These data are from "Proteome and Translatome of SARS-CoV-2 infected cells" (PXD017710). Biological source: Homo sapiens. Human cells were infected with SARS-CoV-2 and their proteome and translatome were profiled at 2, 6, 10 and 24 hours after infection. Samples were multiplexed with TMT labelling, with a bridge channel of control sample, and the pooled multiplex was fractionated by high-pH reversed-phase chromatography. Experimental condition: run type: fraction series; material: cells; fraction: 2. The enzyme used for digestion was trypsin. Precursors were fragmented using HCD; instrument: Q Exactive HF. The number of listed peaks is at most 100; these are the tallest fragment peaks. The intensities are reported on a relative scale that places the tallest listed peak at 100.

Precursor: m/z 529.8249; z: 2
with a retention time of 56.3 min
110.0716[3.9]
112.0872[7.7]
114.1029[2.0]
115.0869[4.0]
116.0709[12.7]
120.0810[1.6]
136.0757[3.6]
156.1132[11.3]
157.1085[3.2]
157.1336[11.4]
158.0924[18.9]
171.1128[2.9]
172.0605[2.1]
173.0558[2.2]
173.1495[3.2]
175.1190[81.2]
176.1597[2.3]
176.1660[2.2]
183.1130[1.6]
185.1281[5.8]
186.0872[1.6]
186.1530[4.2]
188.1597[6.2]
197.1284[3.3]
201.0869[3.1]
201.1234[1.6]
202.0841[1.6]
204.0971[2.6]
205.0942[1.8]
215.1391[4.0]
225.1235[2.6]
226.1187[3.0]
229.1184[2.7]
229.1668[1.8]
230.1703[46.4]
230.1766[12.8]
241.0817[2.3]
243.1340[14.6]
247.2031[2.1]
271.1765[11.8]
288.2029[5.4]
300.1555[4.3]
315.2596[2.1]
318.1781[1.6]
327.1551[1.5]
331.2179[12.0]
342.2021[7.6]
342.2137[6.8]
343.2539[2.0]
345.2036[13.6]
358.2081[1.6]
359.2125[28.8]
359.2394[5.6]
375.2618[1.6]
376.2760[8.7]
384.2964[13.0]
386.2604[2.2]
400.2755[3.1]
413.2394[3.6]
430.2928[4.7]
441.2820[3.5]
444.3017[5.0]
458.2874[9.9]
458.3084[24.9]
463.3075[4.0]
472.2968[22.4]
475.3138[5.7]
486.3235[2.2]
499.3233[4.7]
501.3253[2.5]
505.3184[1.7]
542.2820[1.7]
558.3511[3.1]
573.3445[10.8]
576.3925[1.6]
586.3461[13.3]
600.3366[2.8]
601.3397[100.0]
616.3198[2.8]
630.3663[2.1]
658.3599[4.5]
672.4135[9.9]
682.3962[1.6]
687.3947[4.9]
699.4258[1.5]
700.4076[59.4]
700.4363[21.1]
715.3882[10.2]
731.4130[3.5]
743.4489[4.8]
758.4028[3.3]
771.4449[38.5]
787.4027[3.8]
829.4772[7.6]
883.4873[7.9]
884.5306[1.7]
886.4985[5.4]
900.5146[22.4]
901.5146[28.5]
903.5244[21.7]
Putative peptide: [+229.1629]-ELEVAIR
Confidence in the match: 0.99
Close rivals: none close
Theoretical neutral mass: 1057.6334 Da; Precursor error: +1.7 ppm; Matched intensity: 64%; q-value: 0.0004; Observed mass: 1057.635 Da
Peak identities:
Imm-R-NH3: 112.0872
y(1)-H2O: 157.1085
int(AI-CO): 157.1336
y(1)-NH3: 158.0924
int(VA): 171.1128
y(1): 175.1190
int(AI): 185.1281
int(EV-CO): 201.1234
int(LE-CO): 215.1391
int(LE-H2O): 225.1235
int(EV): 229.1184
cleaved tag: 230.1703
int(LE): 243.1340
y(2)-NH3: 271.1765
y(2): 288.2029
int(EVA): 300.1555
a(1): 331.2179
int(LEV): 342.2021
y(3)-NH3: 342.2137
b(1): 359.2125
y(3): 359.2394
int(LEVA): 413.2394
y(4)-NH3: 441.2820
a(2): 444.3017
y(4): 458.3084
b(2): 472.2968
a(3): 573.3445
b(3): 601.3397
a(4): 672.4135
b(4)-H2O: 682.3962
b(4): 700.4076
y(6): 700.4363
a(5): 743.4489
b(5): 771.4449
b(6): 884.5306